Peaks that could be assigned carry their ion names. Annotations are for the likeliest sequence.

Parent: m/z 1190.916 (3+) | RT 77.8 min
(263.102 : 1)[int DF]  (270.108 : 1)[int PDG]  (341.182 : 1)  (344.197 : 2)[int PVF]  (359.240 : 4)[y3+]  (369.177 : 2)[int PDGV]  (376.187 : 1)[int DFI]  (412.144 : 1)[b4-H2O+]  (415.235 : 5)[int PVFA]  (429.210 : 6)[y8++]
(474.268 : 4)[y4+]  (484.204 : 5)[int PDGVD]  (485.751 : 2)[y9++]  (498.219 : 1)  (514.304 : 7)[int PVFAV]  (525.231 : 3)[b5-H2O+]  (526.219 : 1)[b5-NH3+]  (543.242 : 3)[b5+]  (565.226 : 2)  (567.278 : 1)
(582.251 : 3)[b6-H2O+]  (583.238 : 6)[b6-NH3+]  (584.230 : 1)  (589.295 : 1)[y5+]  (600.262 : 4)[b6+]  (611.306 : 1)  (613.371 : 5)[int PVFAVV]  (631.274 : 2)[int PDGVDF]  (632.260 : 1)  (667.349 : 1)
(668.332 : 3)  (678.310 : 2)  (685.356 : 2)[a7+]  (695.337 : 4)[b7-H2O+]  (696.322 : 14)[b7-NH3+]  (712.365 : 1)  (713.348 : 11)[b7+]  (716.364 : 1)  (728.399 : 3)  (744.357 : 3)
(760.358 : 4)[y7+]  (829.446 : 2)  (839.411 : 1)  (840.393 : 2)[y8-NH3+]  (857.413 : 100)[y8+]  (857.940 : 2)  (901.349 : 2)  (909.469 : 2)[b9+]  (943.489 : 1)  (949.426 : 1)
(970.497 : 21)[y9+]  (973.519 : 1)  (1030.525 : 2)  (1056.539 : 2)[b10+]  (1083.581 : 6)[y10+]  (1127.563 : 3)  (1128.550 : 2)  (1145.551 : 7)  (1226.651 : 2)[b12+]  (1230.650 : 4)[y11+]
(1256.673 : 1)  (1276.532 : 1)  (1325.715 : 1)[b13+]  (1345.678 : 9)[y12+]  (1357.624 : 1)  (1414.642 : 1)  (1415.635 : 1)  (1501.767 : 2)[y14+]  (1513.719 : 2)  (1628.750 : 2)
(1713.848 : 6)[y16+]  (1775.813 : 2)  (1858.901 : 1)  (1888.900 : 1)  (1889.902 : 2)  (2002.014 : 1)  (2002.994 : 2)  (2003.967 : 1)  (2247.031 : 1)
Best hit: EAN(deam)NLGIPVFAVVDTNSDPDGVDFIIPGNDDAIR, medium; or EANN(deam)LGIPVFAVVDTNSDPDGVDFIIPGNDDAIR, very low
Positional isomers that this scan does not fully resolve.
Species: Photorhabdus laumondii; Neutral mass: 3569.726 Da

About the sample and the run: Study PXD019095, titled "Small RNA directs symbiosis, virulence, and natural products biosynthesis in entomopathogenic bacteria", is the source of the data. The specimen is from Photorhabdus laumondii. Cell pellets lysed in deoxycholate buffer, reduced with TCEP, alkylated with chloroacetamide, trypsin digested, desalted on C18 spin columns; nanoLC C18 30 min gradient on Q Exactive Plus, label-free quantification. enzyme=trypsin.